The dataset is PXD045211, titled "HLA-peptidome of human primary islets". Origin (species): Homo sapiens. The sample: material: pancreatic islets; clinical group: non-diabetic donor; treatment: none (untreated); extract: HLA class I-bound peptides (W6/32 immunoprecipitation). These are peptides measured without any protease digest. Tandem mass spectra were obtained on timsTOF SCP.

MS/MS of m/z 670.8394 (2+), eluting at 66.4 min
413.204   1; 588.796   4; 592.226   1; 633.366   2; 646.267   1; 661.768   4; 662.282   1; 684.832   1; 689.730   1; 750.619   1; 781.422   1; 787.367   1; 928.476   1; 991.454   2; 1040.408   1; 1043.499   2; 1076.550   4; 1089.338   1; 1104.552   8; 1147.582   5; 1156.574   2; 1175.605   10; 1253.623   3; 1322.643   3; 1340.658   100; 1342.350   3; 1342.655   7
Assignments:
928.476  y8
1043.499  y9
1156.574  y10
1253.623  y11
413.204  b4
787.367  b7
991.454  b9
1104.552  b10
1175.605  b11
1076.550  a10
1147.582  a11
1340.658  precursor
Peptide call: SPLDMKDGFLAF (almost certain)
Modified residues: none | Chemical formula: C62H93N13O18S | Precursor error: +11.9 ppm | Intensity explained: 81% | Cleavages seen: 8 of 11 | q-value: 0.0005 | Protein: Trafficking protein particle complex subunit 1 (TRAPPC1, Q9Y5R8) | Measured neutral mass: 1339.664 Da | Residues the ladder does not order: M5-D7, G8-F9